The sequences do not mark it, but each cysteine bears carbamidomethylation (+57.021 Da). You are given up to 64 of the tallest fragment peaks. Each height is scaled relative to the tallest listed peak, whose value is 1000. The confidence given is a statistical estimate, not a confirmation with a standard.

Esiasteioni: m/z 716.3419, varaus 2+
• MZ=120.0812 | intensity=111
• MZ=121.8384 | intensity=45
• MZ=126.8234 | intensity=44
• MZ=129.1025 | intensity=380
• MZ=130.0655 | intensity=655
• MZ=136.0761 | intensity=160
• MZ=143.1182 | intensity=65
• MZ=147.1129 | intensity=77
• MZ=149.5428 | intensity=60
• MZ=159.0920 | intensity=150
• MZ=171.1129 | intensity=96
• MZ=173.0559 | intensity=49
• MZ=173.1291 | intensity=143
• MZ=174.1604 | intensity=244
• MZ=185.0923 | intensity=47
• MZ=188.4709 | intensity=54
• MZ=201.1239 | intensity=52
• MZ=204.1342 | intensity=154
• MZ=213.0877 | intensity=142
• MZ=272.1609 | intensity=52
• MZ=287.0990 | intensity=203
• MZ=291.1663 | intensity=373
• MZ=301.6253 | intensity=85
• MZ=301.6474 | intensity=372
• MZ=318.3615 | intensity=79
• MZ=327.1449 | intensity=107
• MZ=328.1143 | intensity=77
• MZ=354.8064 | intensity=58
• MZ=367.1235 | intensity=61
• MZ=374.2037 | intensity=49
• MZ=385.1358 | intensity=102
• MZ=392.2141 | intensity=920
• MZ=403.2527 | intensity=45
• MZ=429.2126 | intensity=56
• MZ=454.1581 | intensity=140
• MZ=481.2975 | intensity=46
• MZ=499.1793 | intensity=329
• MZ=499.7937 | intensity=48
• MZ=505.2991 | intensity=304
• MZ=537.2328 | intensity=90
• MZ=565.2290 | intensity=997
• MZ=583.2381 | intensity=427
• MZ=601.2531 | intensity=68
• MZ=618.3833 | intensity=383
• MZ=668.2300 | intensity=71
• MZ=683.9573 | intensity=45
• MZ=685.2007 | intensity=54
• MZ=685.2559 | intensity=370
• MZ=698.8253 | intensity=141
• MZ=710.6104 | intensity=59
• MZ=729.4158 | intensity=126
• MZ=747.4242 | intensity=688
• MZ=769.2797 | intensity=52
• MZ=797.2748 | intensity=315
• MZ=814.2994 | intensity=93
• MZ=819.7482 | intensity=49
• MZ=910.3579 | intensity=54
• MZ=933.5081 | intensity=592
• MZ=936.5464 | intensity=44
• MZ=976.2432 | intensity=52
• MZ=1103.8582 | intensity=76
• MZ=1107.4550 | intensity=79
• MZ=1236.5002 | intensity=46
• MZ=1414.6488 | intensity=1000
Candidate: (pyro)-QTDGNWELITSGK
Confidence in the match: 99%
Calculated monoisotopic mass: 1430.6678 Da
Error: +1.0 ppm
Matched intensity: 51%
Measured neutral mass: 1430.669 Da
Order taken from the database: Q1-T2
Fragment matches: y1-H2O = 129.1025, y1 = 147.1129, W immonium = 159.0920, int DG = 173.0559, a2 = 185.0923, y2 = 204.1342, b2 = 213.0877, int DGN = 287.0990, y3 = 291.1663, b3 = 328.1143, b4-H2O = 367.1235, y4-H2O = 374.2037, b4 = 385.1358, y4 = 392.2141, int WEL = 429.2126, b5 = 499.1793, y5 = 505.2991, y6 = 618.3833, b6-NH3 = 668.2300, b6 = 685.2559, y7-H2O = 729.4158, y7 = 747.4242, b7-NH3 = 797.2748, b7 = 814.2994, b8-NH3 = 910.3579, y8 = 933.5081

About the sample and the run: Taxon: Xenopus laevis. Sample conditions: material: calvaria bone (frontoparietal); time: stage NF60 (metamorphic tadpole). Protein digestion was performed with trypsin. MS used: Q Exactive HF-X. Note that fragments of known charge are reported as if singly charged.